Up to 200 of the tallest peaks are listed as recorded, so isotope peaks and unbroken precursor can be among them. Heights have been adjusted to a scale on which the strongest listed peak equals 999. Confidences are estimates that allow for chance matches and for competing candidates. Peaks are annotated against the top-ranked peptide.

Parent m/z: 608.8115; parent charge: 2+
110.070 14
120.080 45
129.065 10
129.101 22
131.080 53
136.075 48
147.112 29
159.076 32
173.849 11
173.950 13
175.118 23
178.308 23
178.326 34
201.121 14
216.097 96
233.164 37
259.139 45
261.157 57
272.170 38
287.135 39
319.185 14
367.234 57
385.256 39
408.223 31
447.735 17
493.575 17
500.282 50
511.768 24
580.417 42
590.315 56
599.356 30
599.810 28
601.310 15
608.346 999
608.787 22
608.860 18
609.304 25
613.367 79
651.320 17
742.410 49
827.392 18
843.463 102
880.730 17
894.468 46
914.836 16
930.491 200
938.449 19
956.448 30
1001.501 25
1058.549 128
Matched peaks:
m/z 175.118: y1+ +R
m/z 272.170: y2+ +P
m/z 385.256: y3+ +L
m/z 500.282: y4+ +D
m/z 613.367: y5+ +I
m/z 742.410: y6+ +E
m/z 843.463: y7+ +T
m/z 930.491: y8+ +S
m/z 1058.549: y10+ +GA
m/z 159.076: b2+ +SA
m/z 216.097: b3+ +G
m/z 287.135: b4+ +A
m/z 131.080: a2+
m/z 259.139: a4+
m/z 599.810: prec-H2O++
m/z 129.065: int(AG)
Best match: SAGASTEIDLPR 0.99
Mods: none
Share of listed intensity explained: 35%
Bonds covered: 10 of 11
Residues whose order the peaks leave open: S1-A2

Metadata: Species listed for the study: Yarrowia lipolytica and Rhodotorula toruloides. Sample conditions: strain: IFO0880; material: cells; method: label-free data-dependent acquisition, Orbitrap Fusion Lumos. The digestion used trypsin. Method used for fragmentation: HCD.